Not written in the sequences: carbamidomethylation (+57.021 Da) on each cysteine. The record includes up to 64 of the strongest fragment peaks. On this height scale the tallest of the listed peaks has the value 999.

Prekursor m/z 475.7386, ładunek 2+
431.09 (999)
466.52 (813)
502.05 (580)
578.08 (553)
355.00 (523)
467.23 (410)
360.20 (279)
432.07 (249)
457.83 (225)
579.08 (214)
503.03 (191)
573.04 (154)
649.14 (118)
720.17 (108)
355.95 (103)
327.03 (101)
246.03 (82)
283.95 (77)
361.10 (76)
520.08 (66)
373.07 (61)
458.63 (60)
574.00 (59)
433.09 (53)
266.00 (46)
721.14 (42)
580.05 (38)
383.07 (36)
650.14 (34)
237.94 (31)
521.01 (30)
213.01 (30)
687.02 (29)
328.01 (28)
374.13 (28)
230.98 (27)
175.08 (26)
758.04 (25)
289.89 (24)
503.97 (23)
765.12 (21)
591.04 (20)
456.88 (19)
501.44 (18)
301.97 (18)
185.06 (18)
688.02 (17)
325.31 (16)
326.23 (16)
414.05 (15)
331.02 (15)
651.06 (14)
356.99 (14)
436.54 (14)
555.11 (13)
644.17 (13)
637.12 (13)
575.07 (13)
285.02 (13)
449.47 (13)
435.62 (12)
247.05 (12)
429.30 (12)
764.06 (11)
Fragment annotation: y1 = 175.08, y2 = 246.03, y3 = 360.20, y4 = 431.09, y5 = 578.08, y6 = 649.14, y7 = 720.17, b2 = 230.98, b4 = 373.07, b5 = 520.08, b6 = 591.04, b2-H2O = 213.01, b3-H2O = 283.95, b4-H2O = 355.00, b5-H2O = 502.05, b6-H2O = 573.04, p-H2O++ = 466.52, b4-H2O 13C = 355.95, y3 13C = 361.10, y4 13C = 432.07, b5-H2O 13C = 503.03, b5 13C = 521.01, b6-H2O 13C = 574.00, y5 13C = 579.08, y6 13C = 650.14, y7 13C = 721.14
Hits:
- ETAAFANAR (99%)
Chemical formula: C40H63N13O14
Theoretical neutral mass: 949.4617 Da
Precursor mass error: +0.9 ppm
Matched intensity: 79%
Cleavages seen: 7 of 8
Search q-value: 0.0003
Measured neutral mass: 949.463 Da

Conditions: Enzyme used for proteolysis: trypsin. The spectra were recorded with CID fragmentation. MS2 resolution: low (0.5 m/z tolerance).